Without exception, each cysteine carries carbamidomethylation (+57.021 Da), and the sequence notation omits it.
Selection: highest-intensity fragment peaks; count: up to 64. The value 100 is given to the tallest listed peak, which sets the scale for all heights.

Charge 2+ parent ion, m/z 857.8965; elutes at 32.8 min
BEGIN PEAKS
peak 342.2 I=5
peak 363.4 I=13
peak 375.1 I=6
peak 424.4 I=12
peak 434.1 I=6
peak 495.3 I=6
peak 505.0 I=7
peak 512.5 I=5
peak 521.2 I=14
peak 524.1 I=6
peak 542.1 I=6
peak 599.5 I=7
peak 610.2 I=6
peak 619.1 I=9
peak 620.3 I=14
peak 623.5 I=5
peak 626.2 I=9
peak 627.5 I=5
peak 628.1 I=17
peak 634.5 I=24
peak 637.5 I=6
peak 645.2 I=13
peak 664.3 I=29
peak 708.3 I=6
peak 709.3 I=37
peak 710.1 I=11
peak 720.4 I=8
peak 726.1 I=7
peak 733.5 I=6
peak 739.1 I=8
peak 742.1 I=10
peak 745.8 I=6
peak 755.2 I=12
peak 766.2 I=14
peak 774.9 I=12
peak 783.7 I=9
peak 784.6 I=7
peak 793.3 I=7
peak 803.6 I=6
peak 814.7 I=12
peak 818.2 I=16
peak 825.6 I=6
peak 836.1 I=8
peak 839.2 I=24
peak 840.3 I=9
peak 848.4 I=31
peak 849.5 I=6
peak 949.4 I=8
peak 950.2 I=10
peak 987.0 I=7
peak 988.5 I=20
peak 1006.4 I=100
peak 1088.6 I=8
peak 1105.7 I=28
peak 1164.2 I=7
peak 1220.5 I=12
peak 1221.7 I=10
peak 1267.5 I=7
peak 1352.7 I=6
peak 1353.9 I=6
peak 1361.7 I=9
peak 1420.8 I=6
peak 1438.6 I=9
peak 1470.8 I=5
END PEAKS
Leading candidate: M[+15.9949]EFDAVGTDLGSISEK - near certain
Molecular formula: C72H115N17O29S
Theoretical neutral mass: 1713.7767 Da
Error: +1.0 ppm
Cleavages seen: 9 of 15
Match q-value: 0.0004
Observed mass: 1713.778 Da
Order not shown by the fragments: M1-E2, D4-A5, G11-I13, S14-K16
Fragment ions:
BEGIN PEAKS
peak 342.2 I=5 "?"
peak 363.4 I=13 "y3"
peak 375.1 I=6 "?"
peak 424.4 I=12 "b3"
peak 434.1 I=6 "?"
peak 495.3 I=6 "?"
peak 505.0 I=7 "?"
peak 512.5 I=5 "?"
peak 521.2 I=14 "b4-H2O"
peak 524.1 I=6 "?"
peak 542.1 I=6 "?"
peak 599.5 I=7 "?"
peak 610.2 I=6 "b5"
peak 619.1 I=9 "?"
peak 620.3 I=14 "y6"
peak 623.5 I=5 "?"
peak 626.2 I=9 "?"
peak 627.5 I=5 "?"
peak 628.1 I=17 "?"
peak 634.5 I=24 "?"
peak 637.5 I=6 "?"
peak 645.2 I=13 "?"
peak 664.3 I=29 "?"
peak 708.3 I=6 "?"
peak 709.3 I=37 "b6"
peak 710.1 I=11 "b6 13C"
peak 720.4 I=8 "?"
peak 726.1 I=7 "?"
peak 733.5 I=6 "y7"
peak 739.1 I=8 "?"
peak 742.1 I=10 "?"
peak 745.8 I=6 "?"
peak 755.2 I=12 "?"
peak 766.2 I=14 "b7"
peak 774.9 I=12 "?"
peak 783.7 I=9 "?"
peak 784.6 I=7 "?"
peak 793.3 I=7 "?"
peak 803.6 I=6 "?"
peak 814.7 I=12 "?"
peak 818.2 I=16 "?"
peak 825.6 I=6 "?"
peak 836.1 I=8 "?"
peak 839.2 I=24 "?"
peak 840.3 I=9 "?"
peak 848.4 I=31 "y8"
peak 849.5 I=6 "y8 13C"
peak 949.4 I=8 "y9"
peak 950.2 I=10 "?"
peak 987.0 I=7 "?"
peak 988.5 I=20 "y10-H2O"
peak 1006.4 I=100 "y10"
peak 1088.6 I=8 "y11-NH3"
peak 1105.7 I=28 "y11"
peak 1164.2 I=7 "?"
peak 1220.5 I=12 "?"
peak 1221.7 I=10 "?"
peak 1267.5 I=7 "?"
peak 1352.7 I=6 "b13"
peak 1353.9 I=6 "?"
peak 1361.7 I=9 "?"
peak 1420.8 I=6 "?"
peak 1438.6 I=9 "y14"
peak 1470.8 I=5 "?"
END PEAKS

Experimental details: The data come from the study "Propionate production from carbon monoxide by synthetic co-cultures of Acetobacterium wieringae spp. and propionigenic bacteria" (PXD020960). Species in the dataset: Acetobacterium wieringae and Anaerotignum neopropionicum DSM 3847. Recorded for this sample: strain: Acetobacterium wieringae strain JM + Anaerotignum neopropionicum DSM 3847; material: cell pellet; treatment: carbon monoxide with 20 mM acetate; medium: basal medium with 1 mM formate, 0.1 g/L yeast extract, 20 mM acetate, CO/N2/CO2 (50:30:20) headspace; time: day 15; extract: SDS lysate, in-gel trypsin digest; fraction: gel slice 2. Cleaved with trypsin. Instrument = LTQ Orbitrap; fragmentation = CID. Expect fragment mass errors of up to 0.5 m/z.